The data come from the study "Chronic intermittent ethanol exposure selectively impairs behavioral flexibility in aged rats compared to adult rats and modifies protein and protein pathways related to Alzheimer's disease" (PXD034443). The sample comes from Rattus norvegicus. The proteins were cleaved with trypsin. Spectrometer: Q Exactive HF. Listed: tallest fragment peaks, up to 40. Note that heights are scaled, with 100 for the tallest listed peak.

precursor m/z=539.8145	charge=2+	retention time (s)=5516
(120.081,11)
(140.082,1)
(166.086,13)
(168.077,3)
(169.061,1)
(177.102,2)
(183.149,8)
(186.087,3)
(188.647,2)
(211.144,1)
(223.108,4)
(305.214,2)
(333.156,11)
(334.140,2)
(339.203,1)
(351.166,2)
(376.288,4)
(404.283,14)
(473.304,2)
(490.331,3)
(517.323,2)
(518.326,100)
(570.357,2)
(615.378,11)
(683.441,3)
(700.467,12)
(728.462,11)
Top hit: (+304.21)-VNPIQGF, probability 99%
Formula: C44[13C]7H80N10[15N]2O13; Precursor mass error: +0.1 ppm; Intensity explained: 92%; Bonds covered: 6 of 6; Precursor neutral mass: 1077.614 Da; Peptide ends: one end was not made by the enzyme; Residues the ladder does not order: none
Identified fragments: immonium F (120.081), y1 (166.086), PI-CO internal (183.149), QG internal (186.087), PI internal (211.144), y2 (223.108), intact tag (305.214), y3-H2O (333.156), y3-NH3 (334.140), PIQ internal (339.203), y3 (351.166), a1 (376.288), b1 (404.283), a2 (490.331), b2 (518.326), b3 (615.378), a4 (700.467), b4 (728.462)